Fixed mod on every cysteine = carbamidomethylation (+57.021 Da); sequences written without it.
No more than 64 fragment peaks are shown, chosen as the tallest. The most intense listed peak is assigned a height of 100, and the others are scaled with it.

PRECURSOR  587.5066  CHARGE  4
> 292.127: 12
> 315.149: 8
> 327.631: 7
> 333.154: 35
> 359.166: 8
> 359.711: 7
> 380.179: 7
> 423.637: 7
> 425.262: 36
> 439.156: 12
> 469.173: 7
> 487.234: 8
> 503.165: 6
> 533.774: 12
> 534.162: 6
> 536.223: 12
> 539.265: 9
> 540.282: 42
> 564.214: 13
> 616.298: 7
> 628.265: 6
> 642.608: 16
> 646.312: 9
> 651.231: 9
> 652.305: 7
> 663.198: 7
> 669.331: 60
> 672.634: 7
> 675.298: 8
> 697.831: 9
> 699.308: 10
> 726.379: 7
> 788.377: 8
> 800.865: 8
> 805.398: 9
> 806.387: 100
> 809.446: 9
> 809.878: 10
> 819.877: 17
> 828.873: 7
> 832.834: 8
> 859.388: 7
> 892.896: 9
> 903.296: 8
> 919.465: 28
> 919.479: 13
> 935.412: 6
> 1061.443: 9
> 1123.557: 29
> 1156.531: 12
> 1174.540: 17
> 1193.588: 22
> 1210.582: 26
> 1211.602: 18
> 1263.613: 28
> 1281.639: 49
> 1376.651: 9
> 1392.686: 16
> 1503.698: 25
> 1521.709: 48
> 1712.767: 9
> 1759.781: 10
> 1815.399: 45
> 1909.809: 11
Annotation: y3 425.262 | y4 540.282 | y5 669.331 | y6 806.387 | y7 919.479 | y8²⁺ 533.774 | y9 1123.557 | y10 1210.582 | y11 1281.639 | b3 333.154 | b5 564.214 | y5-NH3 652.305 | y6-H2O 788.377 | y10-NH3 1193.588 | y11-H2O 1263.613 | y12-H2O 1392.686 | y13-H2O 1521.709 | y14-H2O²⁺ 809.878 | b3-H2O 315.149 | a5 536.223 | internal SGF 292.127 | internal CFD[Dehydrated]E 534.162
Top hit: NAFACFD[Dehydrated]EEASGFIHEDHLR
How sure: 0.30
Alternatives: NAFACFDE[Dehydrated]EASGFIHEDHLR - 0.25; NAFACFDEE[Dehydrated]ASGFIHEDHLR - 0.20; NAFACFDEEAS[Dehydrated]GFIHEDHLR - 0.10
The doubt is over which residue is modified.
Source protein: Myosin regulatory light polypeptide 9 (Myl9, Q9CQ19); Residues: 105-124; Measured neutral mass: 2345.997 Da

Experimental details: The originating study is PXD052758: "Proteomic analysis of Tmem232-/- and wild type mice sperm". The sample was prepared from Mus musculus. Sample conditions: material: sperm from caudal epididymis; time: 8 weeks old; multiplexed genotypes: Tmem232 knockout and wild type. Protein digestion was performed with trypsin. Mass spectrometer used: timsTOF Pro. The peak lists were processed by MaxQuant, which moves fragments of known charge to their 1+ m/z.